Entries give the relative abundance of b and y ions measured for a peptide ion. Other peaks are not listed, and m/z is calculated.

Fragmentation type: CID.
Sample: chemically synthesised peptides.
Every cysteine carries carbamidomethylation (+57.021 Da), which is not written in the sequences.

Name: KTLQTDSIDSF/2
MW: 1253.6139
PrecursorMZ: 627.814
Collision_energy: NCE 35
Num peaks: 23
230.150 2 b2+
253.118 33 y2+
343.234 8 b3+
344.187 1 b6++
368.145 18 y3+
387.703 1 b7++
444.245 3 b8++
471.293 25 b4+
481.229 6 y4+
501.759 12 b9++
545.275 100 b10++
568.261 12 y5+
572.340 17 b5+
683.288 9 y6+
687.367 23 b6+
774.399 19 b7+
784.336 27 y7+
887.483 86 b8+
912.395 10 y8+
1002.510 66 b9+
1025.479 3 y9+
1089.542 41 b10+
1126.526 1 y10+

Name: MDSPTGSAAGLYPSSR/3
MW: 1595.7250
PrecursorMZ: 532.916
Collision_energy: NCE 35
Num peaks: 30
175.095 1 y3++
175.119 1 y1+
223.622 15 y4++
247.075 1 b2+
262.151 2 y2+
305.153 16 y5++
334.107 3 b3+
349.183 5 y3+
361.695 3 y6++
390.206 6 y7++
431.159 3 b4+
446.236 100 y4+
461.243 2 y9++
504.759 2 y10++
533.270 1 y11++
583.794 1 y12++
609.299 44 y5+
632.320 1 y13++
675.836 2 y14++
676.261 5 b7+
722.383 5 y6+
733.350 2 y15++
747.298 2 b8+
779.405 6 y7+
818.335 3 b9+
850.442 2 y8+
875.356 3 b10+
921.479 1 y9+
988.440 5 b11+
1151.504 4 b12+

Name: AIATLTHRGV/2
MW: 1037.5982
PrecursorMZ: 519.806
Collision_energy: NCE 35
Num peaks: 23
175.108 1 y2+
185.128 12 b2+
256.166 7 b3+
285.161 3 y5++
331.209 15 y3+
341.703 6 y6++
357.213 13 b4+
392.227 29 y7++
427.746 100 y8++
432.756 26 b8++
461.267 13 b9++
468.268 33 y4+
470.297 19 b5+
484.288 10 y9++
569.315 77 y5+
571.345 3 b6+
682.399 34 y6+
708.404 5 b7+
783.447 27 y7+
854.484 39 y8+
864.505 1 b8+
921.526 1 b9+
967.568 1 y9+

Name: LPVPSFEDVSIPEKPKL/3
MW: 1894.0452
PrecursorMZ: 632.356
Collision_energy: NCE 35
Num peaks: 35
211.144 3 b2+
243.176 1 y4++
260.197 1 y2+
310.213 7 b3+
356.224 27 y6++
357.250 5 y3+
407.265 1 b4+
412.766 3 y7++
456.282 1 y8++
485.345 3 y4+
494.297 1 b5+
505.816 4 y9++
563.329 4 y10++
614.387 3 y5+
641.366 1 b6+
701.385 1 y12++
711.440 65 y6+
744.901 3 y13++
770.408 2 b7+
793.427 100 y14++
818.435 1 b15++
824.524 3 y7+
842.961 23 y15++
882.483 5 b16++
885.435 8 b8+
891.488 14 y16++
911.556 4 y8+
984.504 4 b9+
1010.624 1 y9+
1071.536 9 b10+
1125.651 1 y10+
1184.620 5 b11+
1401.762 1 y12+
1410.715 1 b13+
1538.810 1 b14+

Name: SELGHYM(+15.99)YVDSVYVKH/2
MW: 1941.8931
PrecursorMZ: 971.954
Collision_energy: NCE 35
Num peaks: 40
284.172 6 y2+
330.166 1 b3+
383.240 8 y3+
387.187 1 b4+
524.246 18 b5+
546.303 25 y4+
548.742 3 b9++
555.285 1 y9++
606.255 4 b10++
628.803 1 y10++
645.372 5 y5+
649.772 8 b11++
687.310 31 b6+
699.306 12 b12++
710.334 3 y11++
732.404 71 y6+
778.864 28 y12++
780.837 23 b13++
807.375 34 y13++
830.372 11 b14++
834.345 17 b7+
847.431 30 y7+
863.917 77 y14++
894.419 10 b15++
928.438 3 y15++
946.499 16 y8+
997.408 12 b8+
1096.477 30 b9+
1109.563 21 y9+
1211.504 100 b10+
1256.598 30 y10+
1298.536 8 b11+
1397.604 40 b12+
1419.661 39 y11+
1556.720 2 y12+
1560.667 35 b13+
1613.742 4 y13+
1659.736 84 b14+
1726.826 1 y14+
1787.831 61 b15+

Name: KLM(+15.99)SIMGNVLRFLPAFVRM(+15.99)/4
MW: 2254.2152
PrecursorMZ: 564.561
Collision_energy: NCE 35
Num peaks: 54
166.053 1 y1+
195.114 1 b3++
211.115 1 y3++
242.186 1 b2+
284.649 5 y4++
295.173 1 b5++
320.168 1 y5++
322.154 4 y2+
360.693 2 b6++
368.694 61 y6++
389.204 1 b7++
389.222 1 b3+
421.223 21 y3+
422.578 4 y10+++
425.236 1 y7++
446.225 2 b8++
455.601 1 y11+++
469.593 14 b12+++
476.254 3 b4+
493.615 1 y12+++
495.759 10 b9++
498.770 44 y8++
512.622 1 y13+++
539.639 10 b14+++
552.301 3 b10++
556.302 10 y14+++
568.291 3 y4+
576.821 1 y9++
589.338 1 b5+
612.341 5 b16+++
623.008 1 y16+++
630.352 14 b11++
633.363 17 y10++
639.328 11 y5+
645.363 4 b17+++
682.897 4 y11++
697.397 8 b18+++
703.886 88 b12++
709.714 1 y18+++
720.378 3 b6+
736.381 59 y6+
760.428 100 b13++
768.429 8 y13++
777.400 1 b7+
844.473 28 b15++
849.465 1 y7+
890.492 1 y15++
891.443 1 b8+
918.007 6 b16++
967.541 1 b17++
990.511 1 b9+
996.534 1 y8+
1045.592 1 b18++
1259.696 1 b11+

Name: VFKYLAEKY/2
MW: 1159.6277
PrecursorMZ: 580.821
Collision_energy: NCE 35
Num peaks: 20
182.081 8 y1+
247.144 20 b2+
310.176 27 y2+
312.174 2 y5++
375.239 10 b3+
426.237 3 b7++
439.219 14 y3+
457.753 89 y7++
490.284 39 b8++
510.256 42 y4+
531.287 65 y8++
538.302 30 b4+
623.340 41 y5+
651.386 39 b5+
722.424 26 b6+
786.403 100 y6+
851.466 70 b7+
914.498 80 y7+
979.561 26 b8+
1061.567 8 y8+

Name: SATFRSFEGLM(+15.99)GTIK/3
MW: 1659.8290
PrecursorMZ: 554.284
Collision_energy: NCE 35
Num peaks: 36
159.076 3 b2+
181.126 1 y3++
209.637 1 y4++
260.124 3 b3+
260.197 3 y2+
282.150 1 b5++
283.154 2 y5++
339.696 3 y6++
361.245 2 y3+
368.207 10 y7++
399.201 4 b7++
407.193 2 b4+
418.266 9 y4+
432.728 4 y8++
463.722 14 b8++
492.233 5 b9++
506.263 5 y9++
548.775 100 b10++
563.294 3 b5+
565.301 13 y5+
622.292 6 b11++
627.829 6 y11++
650.803 2 b12++
678.385 6 y6+
701.327 29 b13++
701.363 29 y12++
735.407 23 y7+
751.887 91 y13++
757.869 9 b14++
787.406 4 y14++
797.394 2 b7+
864.450 7 y8+
926.437 3 b8+
983.458 1 b9+
1011.518 1 y9+
1098.550 1 y10+

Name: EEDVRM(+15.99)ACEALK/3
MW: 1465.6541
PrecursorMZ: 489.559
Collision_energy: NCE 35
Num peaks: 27
147.113 3 y1+
166.121 1 y3++
259.092 1 b2+
260.197 2 y2+
310.657 4 y5++
315.148 1 b5++
331.234 4 y3+
346.176 2 y6++
374.119 2 b3+
419.694 7 y7++
424.184 7 b7++
460.277 12 y4+
473.188 2 b4+
497.744 100 y8++
504.200 1 b8++
547.278 18 y9++
568.721 1 b9++
604.792 39 y10++
620.307 25 y5+
629.289 1 b5+
660.782 2 b11++
669.313 1 y11++
691.344 14 y6+
776.324 1 b6+
838.380 2 y7+
847.361 1 b7+
1007.392 1 b8+

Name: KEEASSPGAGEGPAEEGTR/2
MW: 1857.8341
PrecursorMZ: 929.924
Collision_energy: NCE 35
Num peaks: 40
258.145 1 b2+
333.188 5 y3+
387.187 3 b3+
458.225 3 b4+
462.231 9 y4+
473.217 1 y9++
522.236 1 b11++
537.247 1 y11++
545.257 4 b5+
550.746 1 b12++
591.273 3 y5+
614.284 12 y13++
632.289 14 b6+
662.310 1 y6+
699.313 1 b15++
701.316 1 y15++
729.341 1 b7+
759.363 9 y7+
786.363 3 b8+
801.356 1 y17++
816.385 36 y8+
857.400 9 b9+
945.427 6 y9+
1002.449 27 y10+
1043.464 14 b11+
1073.486 7 y11+
1100.485 3 b12+
1130.507 7 y12+
1197.538 1 b13+
1227.560 100 y13+
1268.575 1 b14+
1314.592 17 y14+
1397.618 5 b15+
1401.624 12 y15+
1472.661 7 y16+
1526.661 5 b16+
1583.682 1 b17+
1601.704 5 y17+
1684.730 1 b18+
1730.746 2 y18+

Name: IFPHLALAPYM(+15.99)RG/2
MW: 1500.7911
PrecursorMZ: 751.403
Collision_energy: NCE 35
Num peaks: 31
232.140 1 y2+
261.160 1 b2+
340.200 1 b6++
358.213 1 b3+
379.176 1 y3+
396.742 1 b7++
412.210 1 y7++
432.261 1 b8++
495.271 3 b4+
504.271 1 y9++
542.239 1 y4+
562.319 1 b10++
572.800 7 y10++
608.355 16 b5+
621.327 100 y11++
639.292 46 y5+
679.393 15 b6+
694.861 9 y12++
710.329 35 y6+
713.887 3 b12++
792.477 21 b7+
823.413 21 y7+
863.514 33 b8+
894.450 35 y8+
960.567 1 b9+
1007.534 18 y9+
1123.630 1 b10+
1144.593 4 y10+
1241.646 7 y11+
1270.665 1 b11+
1388.714 1 y12+